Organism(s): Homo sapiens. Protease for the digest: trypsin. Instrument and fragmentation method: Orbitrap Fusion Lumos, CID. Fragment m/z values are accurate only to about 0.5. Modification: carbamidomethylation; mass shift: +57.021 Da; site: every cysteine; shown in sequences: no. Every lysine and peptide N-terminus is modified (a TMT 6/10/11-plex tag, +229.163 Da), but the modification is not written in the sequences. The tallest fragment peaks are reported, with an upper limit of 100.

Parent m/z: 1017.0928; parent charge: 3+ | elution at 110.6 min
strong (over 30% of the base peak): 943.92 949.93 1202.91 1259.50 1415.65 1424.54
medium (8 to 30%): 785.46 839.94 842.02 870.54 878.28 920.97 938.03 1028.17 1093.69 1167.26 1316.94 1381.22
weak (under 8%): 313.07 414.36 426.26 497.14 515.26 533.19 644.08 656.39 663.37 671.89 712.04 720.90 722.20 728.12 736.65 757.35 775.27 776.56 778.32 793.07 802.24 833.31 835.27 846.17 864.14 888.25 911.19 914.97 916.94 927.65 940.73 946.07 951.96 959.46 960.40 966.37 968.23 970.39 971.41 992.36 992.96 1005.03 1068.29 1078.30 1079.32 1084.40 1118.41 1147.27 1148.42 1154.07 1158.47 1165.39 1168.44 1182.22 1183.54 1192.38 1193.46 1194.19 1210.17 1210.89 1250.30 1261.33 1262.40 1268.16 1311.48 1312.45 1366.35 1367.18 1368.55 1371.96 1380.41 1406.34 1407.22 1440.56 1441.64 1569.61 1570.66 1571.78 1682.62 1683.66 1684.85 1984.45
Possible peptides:
* ALGGEDS[Phospho]ENEEELGDEAMM[Oxidation]ALDQSLA - favoured
* ALGGEDS[Phospho]ENEEELGDEAM[Oxidation]MALDQSLA - outside chance
Too few site-determining ions to place the modification firmly.
Source protein: Myb-binding protein 1A (MYBBP1A, Q9BQG0); Location: 769-794; Neutral mass: 3048.257 Da
Annotation (top candidate):
| m/z | ion |
|---|---|
| 414.36 | b2 |
| 533.19 | y5 |
| 785.46 | b12++ |
| 793.07 | b13-H3PO4++ |
| 842.02 | b13++ |
| 870.54 | b14++ |
| 970.39 | b8-H3PO4 |
| 971.41 | b8-H3PO4 13C |
| 992.36 | b16++ |
| 1028.17 | b17++ |
| 1068.29 | b8 |
| 1093.69 | b18++ |
| 1165.39 | b9-NH3 |
| 1167.26 | b19++ |
| 1193.46 | b20-H2O++ |
| 1202.91 | b20++ |
| 1210.17 | b21-H3PO4++ |
| 1259.50 | b21++ |
| 1311.48 | b10 |
| 1312.45 | b10 13C |
| 1316.94 | b22++ |
| 1424.54 | b24++ |
| 1440.56 | b11 |
| 1441.64 | b11 13C |
| 1569.61 | b12 |
| 1570.66 | b12 13C |
| 1682.62 | b13 |
| 1683.66 | b13 13C |